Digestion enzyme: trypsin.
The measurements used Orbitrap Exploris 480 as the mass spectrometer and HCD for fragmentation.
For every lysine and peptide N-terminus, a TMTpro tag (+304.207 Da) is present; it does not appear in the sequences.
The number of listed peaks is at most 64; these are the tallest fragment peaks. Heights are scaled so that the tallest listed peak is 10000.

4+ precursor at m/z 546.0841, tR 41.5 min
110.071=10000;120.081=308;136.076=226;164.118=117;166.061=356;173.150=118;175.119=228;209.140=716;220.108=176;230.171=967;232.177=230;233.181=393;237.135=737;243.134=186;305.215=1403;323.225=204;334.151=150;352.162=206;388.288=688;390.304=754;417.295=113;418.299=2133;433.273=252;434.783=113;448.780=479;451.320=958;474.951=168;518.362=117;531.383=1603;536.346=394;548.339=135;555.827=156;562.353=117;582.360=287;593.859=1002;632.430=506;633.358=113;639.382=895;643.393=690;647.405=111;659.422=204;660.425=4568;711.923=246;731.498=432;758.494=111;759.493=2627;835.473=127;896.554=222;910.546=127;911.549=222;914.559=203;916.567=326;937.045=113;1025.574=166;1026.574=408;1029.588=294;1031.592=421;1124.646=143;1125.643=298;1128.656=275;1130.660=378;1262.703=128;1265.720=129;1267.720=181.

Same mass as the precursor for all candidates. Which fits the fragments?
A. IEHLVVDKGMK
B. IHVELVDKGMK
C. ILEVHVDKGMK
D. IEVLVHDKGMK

Chosen: C (ILEVHVDKGMK).

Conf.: high, 99%
Annotation: [(110.07, "imm H"), (209.14, "internal VH-CO"), (237.14, "internal VH"), (243.13, "internal LE"), (305.22, "whole tag"), (352.16, "internal HVD"), (390.30, "a1"), (418.30, "b1"), (448.78, "b5²⁺"), (451.32, "y1"), (474.95, "y7³⁺"), (531.38, "b2"), (536.35, "y4²⁺"), (548.34, "internal DK"), (555.83, "b7²⁺"), (582.36, "y2"), (593.86, "y5²⁺"), (632.43, "a3"), (639.38, "y3"), (643.39, "y6²⁺"), (647.41, "internal VDK"), (660.43, "b3"), (711.92, "y7²⁺"), (731.50, "a4"), (759.49, "b4"), (896.55, "b5")]